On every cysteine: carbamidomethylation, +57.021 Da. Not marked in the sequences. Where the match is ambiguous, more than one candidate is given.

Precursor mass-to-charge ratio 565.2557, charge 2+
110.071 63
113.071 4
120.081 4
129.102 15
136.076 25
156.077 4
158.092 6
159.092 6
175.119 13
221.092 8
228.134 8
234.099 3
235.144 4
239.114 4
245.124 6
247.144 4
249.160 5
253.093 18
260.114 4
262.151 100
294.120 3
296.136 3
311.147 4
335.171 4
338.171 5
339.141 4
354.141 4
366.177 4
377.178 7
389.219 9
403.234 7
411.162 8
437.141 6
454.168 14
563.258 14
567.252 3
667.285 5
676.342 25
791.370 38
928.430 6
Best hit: [+43.0058]-GTHDLWDSR, very high
Elemental formula: C47H68N16O17
Share of listed intensity explained: 71%
Cleavages seen: 7 of 8
Source protein: 1,4-alpha-glucan-branching enzyme (GBE1, Q04446)
Position in protein: 317-325
Precursor neutral mass: 1128.497 Da
Order not fixed by the main ion series: G1-T2
Peak assignments:
110.071,Imm-H
158.092,y1-NH3
159.092,Imm-W
175.119,y1
239.114,int. TH
245.124,y2-NH3
253.093,int. HD
262.151,y2
311.147,a3
339.141,b3
354.141,int. THD
366.177,int. HDL
377.178,y3
454.168,b4
563.258,y4
567.252,b5
676.342,y5
791.370,y6
928.430,y7

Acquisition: The sample originates from Homo sapiens. Experimental condition: clinical group: histologically normal; time: adult; material: monocytes; extract: basic reversed-phase peptide fractionation; method: basic reversed-phase fractionation, LTQ Orbitrap Velos; fraction: 21. Digestion enzyme: trypsin. Ions fragmented via HCD.